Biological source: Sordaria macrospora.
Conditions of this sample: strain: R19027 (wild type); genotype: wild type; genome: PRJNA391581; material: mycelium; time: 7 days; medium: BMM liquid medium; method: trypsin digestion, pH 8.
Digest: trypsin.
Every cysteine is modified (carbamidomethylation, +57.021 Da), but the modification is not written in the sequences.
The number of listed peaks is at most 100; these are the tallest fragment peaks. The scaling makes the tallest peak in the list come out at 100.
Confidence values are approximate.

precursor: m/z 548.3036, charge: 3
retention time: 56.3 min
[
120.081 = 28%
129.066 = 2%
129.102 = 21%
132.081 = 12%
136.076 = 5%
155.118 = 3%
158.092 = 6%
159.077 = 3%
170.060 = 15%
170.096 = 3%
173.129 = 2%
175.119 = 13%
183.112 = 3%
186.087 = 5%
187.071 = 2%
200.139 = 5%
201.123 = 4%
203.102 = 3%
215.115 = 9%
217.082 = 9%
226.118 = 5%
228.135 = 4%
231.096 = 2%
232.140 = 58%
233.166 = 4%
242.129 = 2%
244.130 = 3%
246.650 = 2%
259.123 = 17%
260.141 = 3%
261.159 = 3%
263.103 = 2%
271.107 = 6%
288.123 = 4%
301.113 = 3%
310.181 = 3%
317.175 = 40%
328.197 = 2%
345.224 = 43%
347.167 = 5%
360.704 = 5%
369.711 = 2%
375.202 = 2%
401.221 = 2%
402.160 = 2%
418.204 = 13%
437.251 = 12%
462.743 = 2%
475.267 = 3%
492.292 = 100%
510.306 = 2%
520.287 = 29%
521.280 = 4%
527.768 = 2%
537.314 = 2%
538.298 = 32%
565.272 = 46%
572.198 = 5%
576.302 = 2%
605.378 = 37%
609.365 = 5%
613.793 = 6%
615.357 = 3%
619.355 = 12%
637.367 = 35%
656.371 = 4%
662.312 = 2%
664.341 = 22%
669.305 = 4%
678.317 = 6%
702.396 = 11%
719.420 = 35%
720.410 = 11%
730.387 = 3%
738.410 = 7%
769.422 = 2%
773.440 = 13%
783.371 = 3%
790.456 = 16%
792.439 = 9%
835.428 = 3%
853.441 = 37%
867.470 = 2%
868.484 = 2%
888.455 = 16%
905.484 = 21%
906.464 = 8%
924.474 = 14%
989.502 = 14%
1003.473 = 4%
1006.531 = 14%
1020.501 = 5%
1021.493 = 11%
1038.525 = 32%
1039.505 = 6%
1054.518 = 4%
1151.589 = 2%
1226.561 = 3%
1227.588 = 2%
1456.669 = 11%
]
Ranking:
1. [Delta:H(2)C(2)]-KGGPATVTDANLFLGR [less likely]
What each peak is: {"120.081": "immonium F", "155.118": "b1", "158.092": "y1-NH3", "159.077": "DA-CO internal", "173.129": "TV-CO internal", "175.119": "y1", "183.112": "TV-H2O internal", "186.087": "AN internal", "187.071": "DA internal", "200.139": "NL-CO internal", "201.123": "TV internal", "215.115": "y2-NH3", "217.082": "TD internal", "226.118": "GPA internal", "228.135": "NL internal", "232.140": "y2", "233.166": "LF-CO internal", "246.650": "y4++", "261.159": "LF internal", "301.113": "DAN internal", "310.181": "b7-H2O++", "328.197": "y3-NH3", "345.224": "y3", "360.704": "b8-H2O++", "369.711": "b8++", "375.202": "NLF internal", "402.160": "TDAN internal", "437.251": "b5", "462.743": "b10++", "475.267": "y4-NH3", "492.292": "y4", "510.306": "a6", "520.287": "b6-H2O", "538.298": "b6", "576.302": "b12++", "605.378": "y5", "619.355": "b7-H2O", "637.367": "b7", "702.396": "y6-NH3", "719.420": "y6", "720.410": "b8-H2O", "738.410": "b8", "790.456": "y7", "835.428": "b9-H2O", "853.441": "b9", "888.455": "y8-NH3", "905.484": "y8", "906.464": "b10-H2O", "924.474": "b10", "989.502": "y9-NH3", "1006.531": "y9", "1021.493": "b11-NH3", "1038.525": "b11"}